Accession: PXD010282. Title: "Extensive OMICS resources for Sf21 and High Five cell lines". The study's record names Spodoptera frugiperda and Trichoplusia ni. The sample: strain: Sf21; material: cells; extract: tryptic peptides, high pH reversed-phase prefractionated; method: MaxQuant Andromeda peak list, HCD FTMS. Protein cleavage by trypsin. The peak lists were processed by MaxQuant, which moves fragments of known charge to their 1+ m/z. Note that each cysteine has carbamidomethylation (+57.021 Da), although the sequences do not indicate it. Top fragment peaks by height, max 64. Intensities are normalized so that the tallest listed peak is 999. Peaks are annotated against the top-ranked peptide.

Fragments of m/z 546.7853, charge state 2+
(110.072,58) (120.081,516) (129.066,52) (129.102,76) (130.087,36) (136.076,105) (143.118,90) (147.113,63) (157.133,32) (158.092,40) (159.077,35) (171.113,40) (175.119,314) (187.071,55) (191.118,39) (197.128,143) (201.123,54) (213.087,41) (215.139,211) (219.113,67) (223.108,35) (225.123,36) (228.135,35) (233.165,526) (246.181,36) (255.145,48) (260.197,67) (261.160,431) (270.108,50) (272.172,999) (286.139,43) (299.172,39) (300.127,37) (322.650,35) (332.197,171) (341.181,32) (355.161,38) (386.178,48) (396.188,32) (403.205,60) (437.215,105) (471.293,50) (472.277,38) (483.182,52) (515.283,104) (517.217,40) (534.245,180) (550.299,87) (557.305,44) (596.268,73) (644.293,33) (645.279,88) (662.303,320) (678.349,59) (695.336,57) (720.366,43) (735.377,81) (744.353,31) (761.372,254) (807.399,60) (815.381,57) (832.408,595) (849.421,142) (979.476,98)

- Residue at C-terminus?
  Arginine, symbol R.

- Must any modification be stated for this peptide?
  No, none.

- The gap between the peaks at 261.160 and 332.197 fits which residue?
  The gap equals 71.037 and corresponds to alanine (A), which has a residue mass of 71.037.

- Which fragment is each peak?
  175.119 y1+ +R, 403.205 y3+ +NN, 534.245 y4+ +M, 662.303 y5+ +Q, 761.372 y6+ +V, 832.408 y7+ +A, 979.476 y8+ +F, 261.160 b2+ +LF, 332.197 b3+ +A, 158.092 y1-NH3+, 386.178 y3-NH3+, 517.217 y4-NH3+, 645.279 y5-NH3+, 815.381 y7-NH3+, 233.165 a2+, 143.118 int(AV-CO), 171.113 int(AV), 191.118 int(FA-CO), 219.113 int(FA), 228.135 int(VQ), 299.172 int(AVQ), 120.081 imm F

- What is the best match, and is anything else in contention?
  LFAVQMNNR (secure)